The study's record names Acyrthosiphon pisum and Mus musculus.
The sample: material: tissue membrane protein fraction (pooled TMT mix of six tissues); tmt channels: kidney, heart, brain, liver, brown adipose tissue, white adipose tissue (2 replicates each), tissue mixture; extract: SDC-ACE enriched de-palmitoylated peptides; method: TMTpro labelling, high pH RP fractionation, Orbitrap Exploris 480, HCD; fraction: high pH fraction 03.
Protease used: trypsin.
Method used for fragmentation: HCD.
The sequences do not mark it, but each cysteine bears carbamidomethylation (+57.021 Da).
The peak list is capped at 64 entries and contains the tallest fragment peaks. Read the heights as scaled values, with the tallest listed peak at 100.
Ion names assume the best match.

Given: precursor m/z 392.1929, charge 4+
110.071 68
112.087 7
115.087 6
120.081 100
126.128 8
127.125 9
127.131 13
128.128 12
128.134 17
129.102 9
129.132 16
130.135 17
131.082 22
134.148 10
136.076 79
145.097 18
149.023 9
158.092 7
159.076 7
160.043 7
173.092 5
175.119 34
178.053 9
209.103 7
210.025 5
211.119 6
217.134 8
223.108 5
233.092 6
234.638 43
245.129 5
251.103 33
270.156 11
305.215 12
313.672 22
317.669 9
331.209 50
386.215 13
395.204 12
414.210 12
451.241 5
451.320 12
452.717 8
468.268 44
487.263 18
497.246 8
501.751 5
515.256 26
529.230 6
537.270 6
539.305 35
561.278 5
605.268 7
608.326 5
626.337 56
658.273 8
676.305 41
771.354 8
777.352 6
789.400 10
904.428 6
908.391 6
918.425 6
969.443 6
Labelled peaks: {"175.12": "y1", "331.21": "y3", "468.27": "y4", "234.64": "y4 2+", "539.31": "y5", "270.16": "y5 2+", "626.34": "y6", "313.67": "y6 2+", "789.40": "y7", "395.20": "y7 2+", "904.43": "y8", "452.72": "y8 2+", "173.09": "b2", "386.22": "b4", "515.26": "b5", "777.35": "b7", "158.09": "y1-NH3", "451.24": "y4-NH3", "608.33": "y6-H2O", "497.25": "b5-H2O", "145.10": "a2", "487.26": "a5", "131.08": "int. SA-CO", "159.08": "int. SA", "209.10": "int. AH", "223.11": "int. YS-CO", "233.09": "int. YS-H2O", "251.10": "int. YS", "414.21": "int. ARGE", "110.07": "H immonium", "112.09": "R-NH3 immonium", "120.08": "F immonium", "136.08": "Y immonium"}
Likeliest peptide: TARGEFDYSAHGVR (0.99)
Modifications: none
Formula: C67H100N22O22
Intensity explained: 72%
Cleavages seen: 10 of 13
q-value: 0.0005
From protein: Transmembrane protein 151A (Tmem151a, Q6GQT5)
Protein positions: 188-201
Protein's organism: Mus musculus
Neutral mass: 1564.742 Da